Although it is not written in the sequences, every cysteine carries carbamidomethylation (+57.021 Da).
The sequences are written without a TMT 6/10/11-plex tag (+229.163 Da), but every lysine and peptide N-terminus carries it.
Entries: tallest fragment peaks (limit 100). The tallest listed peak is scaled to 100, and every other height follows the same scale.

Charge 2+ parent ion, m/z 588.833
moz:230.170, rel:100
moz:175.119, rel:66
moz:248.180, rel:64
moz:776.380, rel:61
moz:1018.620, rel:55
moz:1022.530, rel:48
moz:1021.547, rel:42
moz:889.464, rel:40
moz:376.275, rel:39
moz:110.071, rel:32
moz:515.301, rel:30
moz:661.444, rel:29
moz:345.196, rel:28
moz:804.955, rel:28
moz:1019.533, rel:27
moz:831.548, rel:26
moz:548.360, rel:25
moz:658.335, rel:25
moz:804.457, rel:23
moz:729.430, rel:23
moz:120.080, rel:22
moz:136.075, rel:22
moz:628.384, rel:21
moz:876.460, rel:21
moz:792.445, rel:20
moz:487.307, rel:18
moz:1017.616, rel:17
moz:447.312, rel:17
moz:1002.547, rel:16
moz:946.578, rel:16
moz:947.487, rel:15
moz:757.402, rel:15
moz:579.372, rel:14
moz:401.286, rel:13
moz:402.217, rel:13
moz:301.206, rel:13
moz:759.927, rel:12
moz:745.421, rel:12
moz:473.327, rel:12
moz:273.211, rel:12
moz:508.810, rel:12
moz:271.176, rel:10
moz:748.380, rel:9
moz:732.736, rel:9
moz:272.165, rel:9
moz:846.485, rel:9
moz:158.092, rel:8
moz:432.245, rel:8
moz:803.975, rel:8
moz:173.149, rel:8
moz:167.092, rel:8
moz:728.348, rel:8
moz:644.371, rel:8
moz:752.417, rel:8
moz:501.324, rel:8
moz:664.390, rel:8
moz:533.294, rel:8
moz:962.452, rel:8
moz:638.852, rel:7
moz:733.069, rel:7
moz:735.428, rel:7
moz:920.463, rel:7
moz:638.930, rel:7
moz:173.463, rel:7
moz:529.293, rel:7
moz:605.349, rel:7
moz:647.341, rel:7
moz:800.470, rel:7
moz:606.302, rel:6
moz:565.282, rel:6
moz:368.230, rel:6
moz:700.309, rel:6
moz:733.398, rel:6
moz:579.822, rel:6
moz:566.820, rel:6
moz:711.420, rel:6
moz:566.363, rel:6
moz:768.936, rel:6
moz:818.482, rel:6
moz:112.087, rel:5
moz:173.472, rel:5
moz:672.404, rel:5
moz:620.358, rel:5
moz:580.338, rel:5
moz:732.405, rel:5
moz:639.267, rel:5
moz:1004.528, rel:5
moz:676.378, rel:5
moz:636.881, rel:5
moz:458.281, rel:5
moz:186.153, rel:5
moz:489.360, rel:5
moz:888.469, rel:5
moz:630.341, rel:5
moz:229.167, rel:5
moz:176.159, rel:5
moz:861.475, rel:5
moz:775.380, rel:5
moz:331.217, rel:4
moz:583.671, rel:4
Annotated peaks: y1 at 175.12, y3 at 401.29, y6 at 644.37, y7 at 745.42, y8 at 876.46, b1 at 301.21, b2 at 432.25, b3 at 533.29, b5 at 647.34, b6 at 776.38, b7 at 889.46, b8 at 1002.55, y1-17 at 158.09, y2-17 at 271.18, a1 at 273.21, a6 at 748.38, precursor-18^2 at 579.82, immonium R-17 at 112.09, tag ion at 230.17
Putative peptide: AMTGGELLR
Confidence: 0.99
Not ruled out: none
Theoretical neutral mass: 1175.6535 Da; Cleavages seen: 7 of 8; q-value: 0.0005; Observed mass: 1175.651 Da; Order not fixed by the main ion series: none

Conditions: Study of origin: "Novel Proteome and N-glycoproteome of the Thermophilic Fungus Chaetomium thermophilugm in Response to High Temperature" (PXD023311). The sample material stems from Thermochaetoides thermophila. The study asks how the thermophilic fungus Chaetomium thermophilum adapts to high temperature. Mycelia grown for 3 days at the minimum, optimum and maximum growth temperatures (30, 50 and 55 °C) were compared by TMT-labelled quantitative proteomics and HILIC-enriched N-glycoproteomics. Recorded for this sample: strain: CGMCC 3.17990; material: mycelium; medium: CCM medium; time: 3 days growth; temperature: 30, 50 and 55 °C mixed in one TMT set; fraction: 7. Proteins were proteolysed with trypsin. Spectra were acquired by HCD fragmentation; the instrument was Q Exactive Plus.